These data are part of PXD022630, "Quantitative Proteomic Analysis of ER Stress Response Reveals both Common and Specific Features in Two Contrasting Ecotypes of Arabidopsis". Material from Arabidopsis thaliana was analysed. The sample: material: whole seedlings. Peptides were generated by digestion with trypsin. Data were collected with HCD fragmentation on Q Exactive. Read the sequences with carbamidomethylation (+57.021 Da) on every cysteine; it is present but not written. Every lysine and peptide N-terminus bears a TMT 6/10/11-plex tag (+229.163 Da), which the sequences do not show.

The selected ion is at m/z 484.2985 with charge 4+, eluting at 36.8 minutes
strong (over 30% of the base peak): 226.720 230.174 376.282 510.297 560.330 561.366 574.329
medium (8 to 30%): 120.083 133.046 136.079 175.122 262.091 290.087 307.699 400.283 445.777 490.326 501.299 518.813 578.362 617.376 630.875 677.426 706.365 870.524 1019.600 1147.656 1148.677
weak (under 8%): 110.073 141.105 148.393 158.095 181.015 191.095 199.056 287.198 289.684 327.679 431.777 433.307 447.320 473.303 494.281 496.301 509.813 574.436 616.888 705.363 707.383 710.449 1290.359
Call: IRDLYEQLIANK [firm]
Calculated monoisotopic mass: 1933.1402 Da
Mass error: +12.7 ppm
Intensity explained: 51%
Cleavages seen: 8 of 11
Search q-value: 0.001
Protein match: Phosphoribulokinase, chloroplastic (At1g32060, P25697)
Location: 375-386
Organism: Arabidopsis thaliana
Fragment assignments: y1+ 376.282, y2+ 490.326, y3+ 561.366, b3++ 307.699, b5++ 445.777, b6+ 1019.600, b6++ 510.297, b7+ 1147.656, b7++ 574.329, b8++ 630.875, y2-NH3+ 473.303, b4-NH3+ 710.449, b6-H2O++ 501.299, imm. Y 136.079, intact tag 230.174, b7+ iso1 1148.677